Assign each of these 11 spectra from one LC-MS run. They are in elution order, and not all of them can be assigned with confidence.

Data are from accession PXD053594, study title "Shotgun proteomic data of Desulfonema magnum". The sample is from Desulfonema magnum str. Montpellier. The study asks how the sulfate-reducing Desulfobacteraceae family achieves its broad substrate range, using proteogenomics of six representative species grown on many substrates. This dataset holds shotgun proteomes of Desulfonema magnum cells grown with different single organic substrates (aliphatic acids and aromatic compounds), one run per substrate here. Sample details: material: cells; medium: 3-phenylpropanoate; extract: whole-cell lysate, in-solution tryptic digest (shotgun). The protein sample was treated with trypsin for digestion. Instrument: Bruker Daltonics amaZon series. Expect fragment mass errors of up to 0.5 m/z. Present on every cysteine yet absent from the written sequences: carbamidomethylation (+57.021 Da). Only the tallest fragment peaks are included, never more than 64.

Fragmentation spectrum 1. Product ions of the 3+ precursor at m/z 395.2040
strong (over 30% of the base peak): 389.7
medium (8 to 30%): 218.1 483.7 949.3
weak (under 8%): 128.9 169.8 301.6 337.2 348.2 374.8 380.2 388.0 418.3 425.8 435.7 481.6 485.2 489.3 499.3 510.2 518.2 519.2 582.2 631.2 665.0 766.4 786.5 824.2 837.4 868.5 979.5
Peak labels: {"y2 +AK": 218.1, "y5 +AAE": 489.3, "y6^2 +L": 301.6, "y8 +EH": 868.5, "y9^2 +E": 499.3, "b6": 766.4, "b7 +A": 837.4, "b8^2 +E": 483.7, "y9-H2O": 979.5}
Candidate: WEEHLAAEAK [very high, 99%]
Protein match: DUF4242 (dnm_073450, A0A975BTC4)
Residues whose order the peaks leave open: E3-H4, A9-K10

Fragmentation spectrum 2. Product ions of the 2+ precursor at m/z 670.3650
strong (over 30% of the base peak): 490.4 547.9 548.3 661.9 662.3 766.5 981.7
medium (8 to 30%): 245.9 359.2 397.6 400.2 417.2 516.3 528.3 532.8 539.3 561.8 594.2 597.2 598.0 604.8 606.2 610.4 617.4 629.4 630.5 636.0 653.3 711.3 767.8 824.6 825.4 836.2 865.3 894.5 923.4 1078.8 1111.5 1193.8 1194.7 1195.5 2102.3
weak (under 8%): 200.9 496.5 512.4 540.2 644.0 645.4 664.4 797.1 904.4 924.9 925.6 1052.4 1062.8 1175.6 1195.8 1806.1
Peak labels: {"y4": 417.2, "y5 +V": 516.3, "y6 +I": 629.4, "y7 +H": 766.5, "y8 +Q": 894.5, "y9 +S": 981.7, "y10^2 +I": 547.9, "y11^2 +N": 604.8, "b2 +MN": 245.9, "b3 +I": 359.2, "b6 +SQH": 711.3, "b7 +I": 824.6, "b8 +V": 923.4, "b10^2 +QA": 561.8, "b11 +A": 1193.8, "b11^2": 597.2, "y4-NH3": 400.2, "b11-H2O": 1175.6, "p-NH3^2": 662.3, "b11 13C": 1194.7}
Candidate: MNISQHIVQAAK [very high, 99%]
Protein match: Long-chain-fatty-acid--CoA ligase (fadD1, A0A975BR31)
Residues whose order the peaks leave open: Q9-A10

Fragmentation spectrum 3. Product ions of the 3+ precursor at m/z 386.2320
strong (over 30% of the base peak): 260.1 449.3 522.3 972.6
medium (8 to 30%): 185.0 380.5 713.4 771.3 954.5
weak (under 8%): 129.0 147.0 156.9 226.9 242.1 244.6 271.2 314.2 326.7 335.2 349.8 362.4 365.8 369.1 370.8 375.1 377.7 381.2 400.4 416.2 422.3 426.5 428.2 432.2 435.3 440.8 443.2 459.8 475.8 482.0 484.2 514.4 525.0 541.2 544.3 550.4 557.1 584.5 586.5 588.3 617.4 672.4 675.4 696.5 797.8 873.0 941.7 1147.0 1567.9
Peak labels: {"y2 +LK": 260.1, "y7^2": 422.3, "y8 +E": 972.6, "y9^2 +A": 522.3, "b2 +IA": 185.0, "b3 +E": 314.2, "b5 +IN": 541.2, "b6^2 +K": 335.2, "b8^2 +LD": 449.3, "y1-H2O": 129.0, "y2-H2O": 242.1, "y6-NH3": 713.4, "y8-H2O": 954.5, "a2": 156.9, "p-H2O^3": 380.5}
Candidate: IAEINKLDLK [very high, 98%]
Protein match: Dodecin domain-containing protein (dnm_095260, A0A975BXF4)
Residues whose order the peaks leave open: I4-N5, L7-D8, L9-K10

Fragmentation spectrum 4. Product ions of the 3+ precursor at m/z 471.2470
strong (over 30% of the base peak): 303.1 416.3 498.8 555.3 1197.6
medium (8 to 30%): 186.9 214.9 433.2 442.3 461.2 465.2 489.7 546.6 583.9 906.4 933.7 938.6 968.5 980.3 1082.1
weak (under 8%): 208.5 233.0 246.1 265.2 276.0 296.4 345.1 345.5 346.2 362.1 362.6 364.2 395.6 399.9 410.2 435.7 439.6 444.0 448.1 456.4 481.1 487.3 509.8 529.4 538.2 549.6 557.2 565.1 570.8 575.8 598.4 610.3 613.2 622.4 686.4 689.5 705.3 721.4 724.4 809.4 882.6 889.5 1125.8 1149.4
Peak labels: {"y2 +AR": 246.1, "y3 +G": 303.1, "y4 +I": 416.3, "y5 +I": 529.4, "y5^2": 265.2, "y6 +C": 689.5, "y6^2": 345.1, "y7^2 +T": 395.6, "y8 +V": 889.5, "y10^2 +NH": 570.8, "y11 +G": 1197.6, "b2 +DV": 214.9, "b6": 622.4, "b7^2 +T": 362.1, "b8^2 +C": 442.3, "b9^2 +I": 498.8, "b10^2 +I": 555.3, "b11^2 +G": 583.9, "b7-H2O": 705.3, "b9-H2O^2": 489.7, "a2": 186.9, "b8-H2O^2 or y12^3": 433.2, "p-H2O^3": 465.2}
Candidate: DVGNHVTCIIGAR [very high, 99%]
Protein match: Oxidoreductase domain-containing protein (dnm_073740, A0A975BTD4)
Residues whose order the peaks leave open: D1-V2, N4-H5, A12-R13

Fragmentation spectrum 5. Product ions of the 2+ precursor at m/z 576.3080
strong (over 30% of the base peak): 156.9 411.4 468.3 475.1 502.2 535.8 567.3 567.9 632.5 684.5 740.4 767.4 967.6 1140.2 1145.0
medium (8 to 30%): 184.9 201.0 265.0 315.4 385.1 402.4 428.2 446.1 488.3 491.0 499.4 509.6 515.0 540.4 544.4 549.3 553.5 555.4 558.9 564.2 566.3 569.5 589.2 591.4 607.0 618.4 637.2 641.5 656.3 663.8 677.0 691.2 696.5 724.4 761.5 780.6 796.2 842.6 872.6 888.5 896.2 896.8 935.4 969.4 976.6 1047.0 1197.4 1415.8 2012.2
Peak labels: {"y3 +TYK": 411.4, "y4 +G": 468.3, "y6 +WL": 767.4, "y8 +AE": 967.6, "b4": 385.1, "b6 +WL": 684.5, "b8 +GT": 842.6, "p-H2O^2": 567.3}
Candidate: AIAEWLGTYK [high, 95%]
Protein match: Uncharacterized protein (dnm_047640, A0A975BNC4)
Residues whose order the peaks leave open: A1-I2, A3-E4, W5-L6, Y9-K10

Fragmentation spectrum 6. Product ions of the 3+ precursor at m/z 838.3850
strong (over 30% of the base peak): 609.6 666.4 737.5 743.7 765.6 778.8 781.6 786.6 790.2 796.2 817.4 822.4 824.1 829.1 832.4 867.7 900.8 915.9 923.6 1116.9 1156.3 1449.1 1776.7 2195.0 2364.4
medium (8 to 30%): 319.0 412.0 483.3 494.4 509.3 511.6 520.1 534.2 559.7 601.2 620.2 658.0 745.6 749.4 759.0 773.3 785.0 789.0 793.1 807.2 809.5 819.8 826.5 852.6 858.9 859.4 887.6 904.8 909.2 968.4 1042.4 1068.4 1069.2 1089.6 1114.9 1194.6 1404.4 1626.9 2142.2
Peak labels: {"y3 +DGK": 319.0, "y6 +PHL": 666.4, "y7 +A": 737.5, "y8 +D": 852.6, "y9 +A": 923.6, "y15^2": 859.4, "y20^2": 1068.4, "y21^2 +P": 1116.9, "y23^3 +GH": 809.5, "b12^2": 609.6, "b17": 1776.7, "b21": 2195.0, "b16-H2O^2": 822.4, "b12-H2O^2 or b12-NH3^2": 601.2, "b9 or b15^2": 796.2, "p-H2O^3": 832.4}
Candidate: SGHPDSAGSQFFICVADAPHLDGK [high, 90%]
Protein match: Peptidyl-prolyl cis-trans isomerase (ppiA, A0A975BT76)
Residues whose order the peaks leave open: G2-H3, D5-S9, Q10-F12, I13-V15, P19-L21, D22-K24

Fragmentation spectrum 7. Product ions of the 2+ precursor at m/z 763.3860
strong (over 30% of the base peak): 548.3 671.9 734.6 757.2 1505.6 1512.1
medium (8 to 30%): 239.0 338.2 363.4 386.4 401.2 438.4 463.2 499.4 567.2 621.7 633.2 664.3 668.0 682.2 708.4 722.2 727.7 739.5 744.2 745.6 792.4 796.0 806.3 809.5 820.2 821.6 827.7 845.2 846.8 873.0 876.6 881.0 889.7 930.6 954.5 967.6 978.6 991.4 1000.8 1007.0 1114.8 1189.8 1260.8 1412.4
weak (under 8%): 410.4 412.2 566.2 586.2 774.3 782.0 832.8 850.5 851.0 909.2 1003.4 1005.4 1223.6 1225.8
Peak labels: {"y2 +YR": 338.2, "y4 +PL": 548.3, "y5 +W": 734.6, "y7 +GY": 954.5, "y8 +C": 1114.8, "b4": 412.2, "b7 +CGY": 792.4, "b8 +W": 978.6, "y9-NH3": 1225.8, "b7-H2O": 774.3}
Candidate: LAVQCGYWPLYR [very high, 99%]
Residues whose order the peaks leave open: L1-Q4, G6-Y7, P9-L10, Y11-R12

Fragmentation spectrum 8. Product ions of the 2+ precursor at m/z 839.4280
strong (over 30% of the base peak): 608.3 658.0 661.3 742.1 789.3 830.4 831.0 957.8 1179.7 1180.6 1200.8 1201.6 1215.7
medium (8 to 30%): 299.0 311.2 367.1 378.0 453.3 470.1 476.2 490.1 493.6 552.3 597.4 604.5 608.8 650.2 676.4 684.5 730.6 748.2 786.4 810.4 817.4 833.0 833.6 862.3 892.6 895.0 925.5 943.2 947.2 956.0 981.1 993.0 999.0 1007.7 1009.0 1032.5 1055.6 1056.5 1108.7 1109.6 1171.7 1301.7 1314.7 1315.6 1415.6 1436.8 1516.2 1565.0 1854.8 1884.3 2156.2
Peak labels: {"y5": 676.4, "y7 +TD": 892.6, "y8 +D": 1007.7, "y9 +T": 1108.7, "y10 +A": 1179.7, "y15": 1565.0, "b9": 786.4, "b13": 1301.7, "b7-H2O": 552.3, "p-H2O^2": 830.4, "y10 13C": 1180.6}
Candidate: LGDGGVATDTDWIMVK [very high, 99%]
Protein match: DUF1566 (dnm_003270, A0A975BFH1)
Residues whose order the peaks leave open: G2-V6, T10-D11, W12-I13, M14-K16

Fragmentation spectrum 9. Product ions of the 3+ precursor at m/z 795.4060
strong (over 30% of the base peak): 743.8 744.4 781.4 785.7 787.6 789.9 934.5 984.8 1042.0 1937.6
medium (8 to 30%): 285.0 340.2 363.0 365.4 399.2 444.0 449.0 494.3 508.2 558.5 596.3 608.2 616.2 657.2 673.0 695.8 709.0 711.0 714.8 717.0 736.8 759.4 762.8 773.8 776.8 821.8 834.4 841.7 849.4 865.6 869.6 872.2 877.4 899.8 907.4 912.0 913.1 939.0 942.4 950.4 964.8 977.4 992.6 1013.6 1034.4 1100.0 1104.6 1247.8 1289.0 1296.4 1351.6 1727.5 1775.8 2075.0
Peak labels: none made
Candidate: no peptide assigned

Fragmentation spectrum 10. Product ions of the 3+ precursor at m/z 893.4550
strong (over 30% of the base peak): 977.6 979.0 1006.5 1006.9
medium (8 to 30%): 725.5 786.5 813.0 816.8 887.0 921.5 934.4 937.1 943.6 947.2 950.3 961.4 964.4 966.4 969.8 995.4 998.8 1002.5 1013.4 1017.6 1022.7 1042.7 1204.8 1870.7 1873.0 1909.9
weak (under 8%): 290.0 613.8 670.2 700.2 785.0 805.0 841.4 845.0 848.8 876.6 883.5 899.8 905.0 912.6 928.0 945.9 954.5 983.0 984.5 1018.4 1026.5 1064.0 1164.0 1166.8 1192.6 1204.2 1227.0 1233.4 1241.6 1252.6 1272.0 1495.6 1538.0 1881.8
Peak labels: {"y7": 725.5, "y9 +MW": 1042.7, "y11^2 +AL": 613.8, "y17^2": 961.4, "b8": 921.5, "b11 +GVD": 1192.6, "b17^2": 977.6, "b22^2": 1204.2, "b23^2 +P": 1252.6}
Candidate: MVPMVAEYGVDFIALMWGPEGLPR [high, 90%]
Protein match: Pterin-binding domain-containing protein (dnm_013350, A0A975BHW6)
Residues whose order the peaks leave open: M1-E7, G9-D11, F12-I13, A14-L15, M16-W17, G18-L22

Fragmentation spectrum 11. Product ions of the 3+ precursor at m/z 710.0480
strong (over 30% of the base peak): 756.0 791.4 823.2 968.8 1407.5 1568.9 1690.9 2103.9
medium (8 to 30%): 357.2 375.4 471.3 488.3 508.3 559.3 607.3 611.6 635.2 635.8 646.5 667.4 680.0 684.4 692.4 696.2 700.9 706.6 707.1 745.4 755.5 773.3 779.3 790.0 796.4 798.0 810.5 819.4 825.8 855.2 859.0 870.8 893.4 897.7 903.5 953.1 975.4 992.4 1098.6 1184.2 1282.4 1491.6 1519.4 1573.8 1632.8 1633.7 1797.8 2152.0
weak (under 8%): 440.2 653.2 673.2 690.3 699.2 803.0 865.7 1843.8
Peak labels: none made
Candidate: not identified